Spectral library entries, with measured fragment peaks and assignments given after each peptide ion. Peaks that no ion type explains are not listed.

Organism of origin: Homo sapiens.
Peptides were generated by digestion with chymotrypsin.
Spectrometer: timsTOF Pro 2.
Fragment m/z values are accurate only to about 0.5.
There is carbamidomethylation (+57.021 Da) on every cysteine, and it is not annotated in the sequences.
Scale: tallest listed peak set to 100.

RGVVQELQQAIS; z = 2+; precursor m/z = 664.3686
272.2	4	y3-H2O
313.2	6	b3
412.3	8	b4
418.3	8	y4
455.8	16	b8 2+
519.8	59	b9 2+
540.3	12	b5
555.3	100	b10 2+
669.4	21	b6
764.4	5	b7-H2O
782.5	42	b7
783.5	8	b7 isotope
882.5	8	a8
910.5	39	b8
911.5	12	b8 isotope
1015.5	4	y9
1038.6	16	b9
1039.6	9	b9 isotope
1109.6	36	b10
1110.6	18	b10 isotope
Certainty: very high, 99%

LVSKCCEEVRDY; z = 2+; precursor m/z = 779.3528
428.3	10	b4
453.2	15	y3
552.3	11	y4
588.3	22	b5
673.3	100	y10 2+
681.3	23	y5
770.4	9	precursor-H2O 2+
810.4	30	y6
970.4	11	y7
1130.4	25	y8
1345.5	8	y10
Certainty: very high, 99%